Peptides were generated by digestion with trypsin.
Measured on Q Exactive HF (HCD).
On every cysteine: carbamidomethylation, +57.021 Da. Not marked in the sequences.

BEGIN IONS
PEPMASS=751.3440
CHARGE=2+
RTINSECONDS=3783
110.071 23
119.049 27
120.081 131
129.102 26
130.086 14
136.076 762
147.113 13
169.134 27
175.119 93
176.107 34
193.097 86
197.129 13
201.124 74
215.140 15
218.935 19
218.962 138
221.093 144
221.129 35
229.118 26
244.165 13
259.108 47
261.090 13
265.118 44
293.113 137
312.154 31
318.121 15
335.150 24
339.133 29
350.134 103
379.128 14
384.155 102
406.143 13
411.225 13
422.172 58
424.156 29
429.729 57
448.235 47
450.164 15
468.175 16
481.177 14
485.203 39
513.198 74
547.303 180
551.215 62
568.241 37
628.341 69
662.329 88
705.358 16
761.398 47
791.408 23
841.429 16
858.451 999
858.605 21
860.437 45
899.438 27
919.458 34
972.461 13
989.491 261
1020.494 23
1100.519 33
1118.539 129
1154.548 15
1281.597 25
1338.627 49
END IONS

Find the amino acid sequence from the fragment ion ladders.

Taking the precursor at m/z 751.3440 with its charge of 2+, we get a neutral mass of 1500.673 Da.

Take water plus a proton (19.018) as the start and read the y series from the C-terminus:
y1 175.119: +156.101 = R
y2 335.150: +160.031 = C(+57.02)
y3 448.235: +113.085 = L/I
y4 547.303: +99.068 = V
y5 662.329: +115.026 = D
y6 761.398: +99.069 = V
y7 858.451: +97.053 = P
y8 989.491: +131.040 = M
y9 1118.539: +129.048 = E
y10 1281.597: +163.058 = Y
y11 1338.627: +57.030 = G
MH+ - last y ion: 163.05 = Y

b ions: N-terminus first, starting mass one proton (1.007):
b2 221.093: +220.086 = tentatively G + Y, order unknown
b3 384.155: +163.062 = Y
b4 513.198: +129.043 = E

The sequence assigned to this spectrum is YGYEMPVDVLCR, and its computed mass is 1500.674 Da. Note that the steps do not separate L from I.

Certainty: 0.99
Annotation: 175.119 is y1+ +R | 335.150 is y2+ +C | 448.235 is y3+ +L | 547.303 is y4+ +V | 662.329 is y5+ +D | 761.398 is y6+ +V | 858.451 is y7+ +P | 429.729 is y7++ | 989.491 is y8+ +M | 1118.539 is y9+ +E | 1281.597 is y10+ +Y | 1338.627 is y11+ +G | 221.093 is b2+ +YG | 384.155 is b3+ +Y | 513.198 is b4+ +E | 318.121 is y2-NH3+ | 841.429 is y7-NH3+ | 972.461 is y8-NH3+ | 1100.519 is y9-H2O+ | 193.097 is a2+ | 485.203 is a4+ | 169.134 is int(PV-CO) | 197.129 is int(PV) | 261.090 is int(EM) | 265.118 is int(YE-CO) | 293.113 is int(YE) | 312.154 is int(PVD) | 350.134 is int(GYE) | 406.143 is int(YEM-H2O) | 411.225 is int(PVDV) | 424.156 is int(YEM) | 481.177 is int(GYEM) | 136.076 is Imm-Y